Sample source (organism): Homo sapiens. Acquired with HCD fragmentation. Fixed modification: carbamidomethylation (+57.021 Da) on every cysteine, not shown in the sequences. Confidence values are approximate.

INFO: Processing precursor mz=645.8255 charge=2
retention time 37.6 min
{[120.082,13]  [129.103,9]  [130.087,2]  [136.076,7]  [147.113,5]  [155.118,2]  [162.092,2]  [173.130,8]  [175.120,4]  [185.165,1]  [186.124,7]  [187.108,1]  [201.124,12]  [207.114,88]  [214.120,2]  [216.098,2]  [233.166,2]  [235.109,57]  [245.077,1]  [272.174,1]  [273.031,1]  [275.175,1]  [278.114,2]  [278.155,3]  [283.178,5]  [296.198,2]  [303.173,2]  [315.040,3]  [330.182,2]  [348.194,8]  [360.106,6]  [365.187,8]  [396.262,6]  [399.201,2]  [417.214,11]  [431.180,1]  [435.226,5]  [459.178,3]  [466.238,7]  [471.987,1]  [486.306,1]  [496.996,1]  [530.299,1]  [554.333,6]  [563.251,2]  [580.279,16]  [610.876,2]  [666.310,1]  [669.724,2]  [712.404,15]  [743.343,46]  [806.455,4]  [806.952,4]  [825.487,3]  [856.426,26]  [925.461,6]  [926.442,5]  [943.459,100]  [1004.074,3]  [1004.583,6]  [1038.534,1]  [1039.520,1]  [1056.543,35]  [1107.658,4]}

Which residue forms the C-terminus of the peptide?
K, lysine.

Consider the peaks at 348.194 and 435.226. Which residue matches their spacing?
Here the gap is 87.032, a match for serine (S) with its residue mass of 87.032.

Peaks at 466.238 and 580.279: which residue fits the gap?
They sit 114.041 apart, and that matches asparagine (N) (residue mass 114.043).

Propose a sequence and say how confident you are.
1. SFISLYNTSMK | 99%

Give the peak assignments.
120.082 is immonium F, 129.103 is y1-H2O, 130.087 is y1-NH3, 136.076 is immonium Y, 147.113 is y1, 173.130 is internal IS-CO, 201.124 is internal IS, 207.114 is a2, 216.098 is internal NT, 235.109 is b2, 278.114 is internal YN, 278.155 is y2, 330.182 is b3-H2O, 348.194 is b3, 365.187 is y3, 417.214 is b4-H2O, 435.226 is b4, 466.238 is y4, 530.299 is b5-H2O, 563.251 is y5-NH3, 580.279 is y5, 743.343 is y6, 856.426 is y7, 926.442 is y8-NH3, 943.459 is y8, 1038.534 is y9-H2O, 1039.520 is y9-NH3, 1056.543 is y9

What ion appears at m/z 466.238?
The ion y4 accounts for m/z 466.238: the last 4 residues (TSMK), charge 1+.